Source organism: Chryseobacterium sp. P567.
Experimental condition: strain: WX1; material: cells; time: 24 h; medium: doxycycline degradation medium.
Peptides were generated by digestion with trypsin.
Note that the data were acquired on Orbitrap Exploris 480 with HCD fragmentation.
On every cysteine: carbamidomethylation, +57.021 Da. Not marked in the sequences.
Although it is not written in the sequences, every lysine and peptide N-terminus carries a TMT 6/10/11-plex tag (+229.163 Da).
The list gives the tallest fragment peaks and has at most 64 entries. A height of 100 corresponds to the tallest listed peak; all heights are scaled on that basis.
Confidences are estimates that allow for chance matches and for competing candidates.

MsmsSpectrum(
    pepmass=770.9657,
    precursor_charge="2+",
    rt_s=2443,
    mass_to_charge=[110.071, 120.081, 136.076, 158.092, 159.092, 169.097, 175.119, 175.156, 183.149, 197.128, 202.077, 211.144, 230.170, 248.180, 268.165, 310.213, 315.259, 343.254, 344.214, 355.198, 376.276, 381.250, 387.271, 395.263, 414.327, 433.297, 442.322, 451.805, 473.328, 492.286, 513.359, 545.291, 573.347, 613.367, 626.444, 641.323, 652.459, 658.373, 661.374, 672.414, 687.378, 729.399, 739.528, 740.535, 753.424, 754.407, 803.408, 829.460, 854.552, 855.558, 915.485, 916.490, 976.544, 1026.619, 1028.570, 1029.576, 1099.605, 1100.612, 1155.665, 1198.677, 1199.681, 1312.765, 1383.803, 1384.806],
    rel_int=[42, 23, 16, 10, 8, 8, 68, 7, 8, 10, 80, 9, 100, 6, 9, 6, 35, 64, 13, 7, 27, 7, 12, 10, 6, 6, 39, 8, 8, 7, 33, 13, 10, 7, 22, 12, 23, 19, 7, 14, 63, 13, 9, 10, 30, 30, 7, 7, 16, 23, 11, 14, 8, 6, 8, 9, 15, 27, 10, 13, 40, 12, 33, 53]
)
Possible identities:
1) LVAILDGNEVIR | firm, 99%
Modified residues: only the fixed ones | Calculated mass: 1539.9187 Da | Intensity explained: 41% | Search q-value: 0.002 | Observed mass: 1539.917 Da | Residues whose order the peaks leave open: G7-E9, V10-I11
Ion assignments:
175.119 → y(1) +R
387.271 → y(3) +VI
687.378 → y(6) +GNE
915.485 → y(8) +LD
1028.570 → y(9) +I
1099.605 → y(10) +A
1198.677 → y(11) +V
343.254 → b(1) +L
442.322 → b(2) +V
513.359 → b(3) +A
626.444 → b(4) +I
739.528 → b(5) +L
854.552 → b(6) +D
158.092 → y(1)-17
315.259 → a(1)
414.327 → a(2)
230.170 → cleaved tag
1029.576 → y(9)+i